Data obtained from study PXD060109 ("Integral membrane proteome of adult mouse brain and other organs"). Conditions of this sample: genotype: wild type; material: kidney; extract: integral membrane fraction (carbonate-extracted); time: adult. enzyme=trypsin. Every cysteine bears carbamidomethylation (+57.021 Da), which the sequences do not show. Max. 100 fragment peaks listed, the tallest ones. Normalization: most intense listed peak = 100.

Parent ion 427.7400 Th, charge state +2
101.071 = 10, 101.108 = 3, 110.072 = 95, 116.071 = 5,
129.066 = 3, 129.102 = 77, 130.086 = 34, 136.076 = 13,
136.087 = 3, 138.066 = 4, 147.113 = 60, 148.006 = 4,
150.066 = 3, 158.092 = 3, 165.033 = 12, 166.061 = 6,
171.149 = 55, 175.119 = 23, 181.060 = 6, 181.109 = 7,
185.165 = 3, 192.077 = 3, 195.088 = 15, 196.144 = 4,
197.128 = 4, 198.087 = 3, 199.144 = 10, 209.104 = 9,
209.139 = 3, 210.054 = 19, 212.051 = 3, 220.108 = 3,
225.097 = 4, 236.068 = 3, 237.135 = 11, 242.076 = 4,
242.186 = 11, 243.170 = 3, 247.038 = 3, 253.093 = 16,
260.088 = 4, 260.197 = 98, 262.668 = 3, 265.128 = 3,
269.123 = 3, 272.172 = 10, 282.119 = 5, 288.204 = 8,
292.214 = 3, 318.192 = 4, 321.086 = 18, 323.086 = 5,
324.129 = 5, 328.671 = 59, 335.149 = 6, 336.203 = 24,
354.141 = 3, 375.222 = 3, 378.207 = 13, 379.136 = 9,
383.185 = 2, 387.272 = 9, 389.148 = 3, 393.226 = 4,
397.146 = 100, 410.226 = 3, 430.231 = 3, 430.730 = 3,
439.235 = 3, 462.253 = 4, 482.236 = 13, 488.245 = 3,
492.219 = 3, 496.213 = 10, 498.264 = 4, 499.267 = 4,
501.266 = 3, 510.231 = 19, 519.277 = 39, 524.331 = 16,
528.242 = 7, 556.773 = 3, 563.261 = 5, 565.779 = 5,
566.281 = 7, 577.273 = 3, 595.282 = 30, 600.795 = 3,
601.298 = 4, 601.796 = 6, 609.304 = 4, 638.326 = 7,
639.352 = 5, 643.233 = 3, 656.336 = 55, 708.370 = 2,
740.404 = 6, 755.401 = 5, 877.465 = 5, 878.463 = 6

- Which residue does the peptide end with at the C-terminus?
  Residue: lysine (K).

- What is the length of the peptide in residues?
  8 residues long.

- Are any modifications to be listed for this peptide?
  No, none.

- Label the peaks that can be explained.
  101.108 Imm-K, 110.072 Imm-H, 129.102 y1-H2O, 130.086 y1-NH3, 147.113 y1, 171.149 a2, 195.088 internal HG, 199.144 b2, 209.139 internal VH-CO, 237.135 internal VH, 242.076 internal GSD-H2O, 242.186 y2-H2O, 243.170 y2-NH3, 260.088 internal GSD, 260.197 y2, 282.119 internal HGS, 318.192 b3-H2O, 328.671 y6++, 336.203 b3, 375.222 y3, 378.207 y7++, 393.226 b4, 397.146 internal HGSD, 462.253 y4, 501.266 y5-H2O, 519.277 y5, 577.273 b6-H2O, 595.282 b6, 638.326 y6-H2O, 656.336 y6, 708.370 b7, 755.401 y7

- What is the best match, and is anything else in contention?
  VVHGSDLK (99%)